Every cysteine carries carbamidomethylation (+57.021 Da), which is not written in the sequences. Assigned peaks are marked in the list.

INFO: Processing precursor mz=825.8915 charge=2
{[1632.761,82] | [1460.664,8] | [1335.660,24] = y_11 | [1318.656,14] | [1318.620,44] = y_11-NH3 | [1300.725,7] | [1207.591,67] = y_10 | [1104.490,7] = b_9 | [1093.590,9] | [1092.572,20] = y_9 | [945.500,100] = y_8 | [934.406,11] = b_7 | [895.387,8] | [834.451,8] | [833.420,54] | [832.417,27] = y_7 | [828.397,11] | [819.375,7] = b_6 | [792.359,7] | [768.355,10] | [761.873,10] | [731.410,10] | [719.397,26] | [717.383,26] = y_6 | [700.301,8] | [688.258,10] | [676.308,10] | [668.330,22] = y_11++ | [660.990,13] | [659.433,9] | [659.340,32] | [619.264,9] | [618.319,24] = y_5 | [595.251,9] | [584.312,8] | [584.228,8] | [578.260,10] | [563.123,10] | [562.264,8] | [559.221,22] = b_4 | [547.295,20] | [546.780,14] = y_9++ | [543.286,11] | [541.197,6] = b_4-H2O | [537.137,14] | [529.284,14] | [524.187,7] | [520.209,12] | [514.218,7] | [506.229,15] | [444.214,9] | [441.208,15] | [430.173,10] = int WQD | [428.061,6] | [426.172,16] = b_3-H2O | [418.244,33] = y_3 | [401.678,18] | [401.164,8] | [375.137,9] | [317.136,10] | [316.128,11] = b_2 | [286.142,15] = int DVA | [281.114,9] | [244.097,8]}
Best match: EWQDFLDVAEKDR
Match probability: 99%
Modified residues: none
Formula: C73H107N19O25
Error: -0.1 ppm
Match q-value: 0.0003
Source protein: Mitochondrial NADH:ubiquinone oxidoreductase 16 kDa subunit (CHLRE_08g378050v5, Q6QAY0)
Protein's organism: Chlamydomonas reinhardtii
Observed mass: 1649.768 Da
Order not fixed by the main ion series: E1-W2, K11-R13

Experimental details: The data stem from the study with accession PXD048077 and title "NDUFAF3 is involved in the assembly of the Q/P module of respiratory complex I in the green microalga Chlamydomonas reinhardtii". Sample source (organism): Chlamydomonas reinhardtii. The sample: material: purified mitochondria; extract: immunoprecipitation eluate. The protease here was trypsin. Measured on Q Exactive.